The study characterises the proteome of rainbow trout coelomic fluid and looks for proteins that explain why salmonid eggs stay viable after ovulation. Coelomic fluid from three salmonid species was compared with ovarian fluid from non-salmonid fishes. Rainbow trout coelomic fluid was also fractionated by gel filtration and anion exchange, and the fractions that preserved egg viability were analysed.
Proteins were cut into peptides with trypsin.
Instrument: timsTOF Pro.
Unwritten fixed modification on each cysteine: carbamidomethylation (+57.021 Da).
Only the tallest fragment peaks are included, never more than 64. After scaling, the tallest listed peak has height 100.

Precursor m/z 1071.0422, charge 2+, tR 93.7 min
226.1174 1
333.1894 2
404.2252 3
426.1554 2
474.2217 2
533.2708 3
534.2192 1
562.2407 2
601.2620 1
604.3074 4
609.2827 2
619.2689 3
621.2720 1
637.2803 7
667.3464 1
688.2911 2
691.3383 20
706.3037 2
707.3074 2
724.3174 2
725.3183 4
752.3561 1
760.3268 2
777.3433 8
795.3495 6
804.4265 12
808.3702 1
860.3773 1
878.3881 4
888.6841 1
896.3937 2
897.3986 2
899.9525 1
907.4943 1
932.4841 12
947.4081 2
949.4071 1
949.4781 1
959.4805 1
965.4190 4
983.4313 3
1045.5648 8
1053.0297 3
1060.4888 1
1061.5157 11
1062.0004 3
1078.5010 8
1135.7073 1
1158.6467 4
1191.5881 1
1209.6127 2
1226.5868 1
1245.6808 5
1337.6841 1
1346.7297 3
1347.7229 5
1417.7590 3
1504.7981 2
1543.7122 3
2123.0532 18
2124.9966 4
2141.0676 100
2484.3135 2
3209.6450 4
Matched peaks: 333.1894 is y2 +WK; 404.2252 is y3 +A; 533.2708 is y4 +E; 604.3074 is y5 +A; 691.3383 is y6 +S; 804.4265 is y7 +I; 932.4841 is y8 +Q; 1045.5648 is y9 +L; 1158.6467 is y10 +I; 1245.6808 is y11 +S; 1346.7297 is y12 +T; 1417.7590 is y13 +A; 1504.7981 is y14 +S; 949.4781 is y17^2 +TEY; 474.2217 is b5; 637.2803 is b6 +Y; 724.3174 is b7 +S; 795.3495 is b8 +A; 896.3937 is b9 +T; 983.4313 is b10 +S; 1209.6127 is b12 +IL; 226.1174 is b3-H2O; 619.2689 is b6-H2O; 706.3037 is b7-H2O; 777.3433 is b8-H2O; 878.3881 is b9-H2O; 965.4190 is b10-H2O; 1078.5010 is b11-H2O; 1191.5881 is b12-H2O; 609.2827 is a6; 2141.0676 is prec; 1347.7229 is y12 isotope
ID: GSVTEYSATSILQISAEAWK - almost certain, 99%
Modified residues: none; Chemical formula: C95H149N23O33; Bond coverage: 15 of 19; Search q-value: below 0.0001; Measured neutral mass: 2140.070 Da; Residues the ladder does not order: G1-V3, T4-E5, W19-K20